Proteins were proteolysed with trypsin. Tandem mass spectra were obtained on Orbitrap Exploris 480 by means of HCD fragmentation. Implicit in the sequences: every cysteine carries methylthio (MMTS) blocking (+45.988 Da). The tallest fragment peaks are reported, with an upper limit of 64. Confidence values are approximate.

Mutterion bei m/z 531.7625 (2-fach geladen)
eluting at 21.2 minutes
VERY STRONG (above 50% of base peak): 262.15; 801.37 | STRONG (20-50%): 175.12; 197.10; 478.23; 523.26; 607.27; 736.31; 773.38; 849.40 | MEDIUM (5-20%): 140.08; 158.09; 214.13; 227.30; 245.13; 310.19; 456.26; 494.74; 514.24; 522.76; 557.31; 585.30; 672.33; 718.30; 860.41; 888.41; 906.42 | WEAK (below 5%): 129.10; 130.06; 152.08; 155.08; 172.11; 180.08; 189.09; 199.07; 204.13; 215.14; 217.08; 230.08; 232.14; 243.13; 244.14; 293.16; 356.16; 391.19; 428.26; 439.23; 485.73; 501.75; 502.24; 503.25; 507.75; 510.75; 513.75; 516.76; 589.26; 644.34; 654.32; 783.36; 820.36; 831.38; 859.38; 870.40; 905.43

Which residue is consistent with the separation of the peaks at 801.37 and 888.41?
Observed difference: 87.04. Matching residue: serine (S). Residue mass: 87.03.

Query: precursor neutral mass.
Neutral mass: 1061.510 Da; formula: (m/z − 1.00728) × 2.

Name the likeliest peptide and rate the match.
- GRLEESESR, high

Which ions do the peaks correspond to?
175.12 = y1; 262.15 = y2; 391.19 = y3; 478.23 = y4; 607.27 = y5; 736.31 = y6; 849.40 = y7; 503.25 = y8++; 214.13 = b2; 456.26 = b4; 585.30 = b5; 672.33 = b6; 801.37 = b7; 888.41 = b8; 158.09 = y1-NH3; 244.14 = y2-H2O; 245.13 = y2-NH3; 589.26 = y5-H2O; 718.30 = y6-H2O; 831.38 = y7-H2O; 494.74 = y8-NH3++; 197.10 = b2-NH3; 310.19 = b3-NH3; 439.23 = b4-NH3; 654.32 = b6-H2O; 783.36 = b7-H2O; 870.40 = b8-H2O; 428.26 = a4; 557.31 = a5; 644.34 = a6; 773.38 = a7; 860.41 = a8; 522.76 = p-H2O++; 523.26 = p-NH3++; 189.09 = int(ES-CO); 199.07 = int(ES-H2O); 215.14 = int(LE-CO); 217.08 = int(ES); 243.13 = int(LE)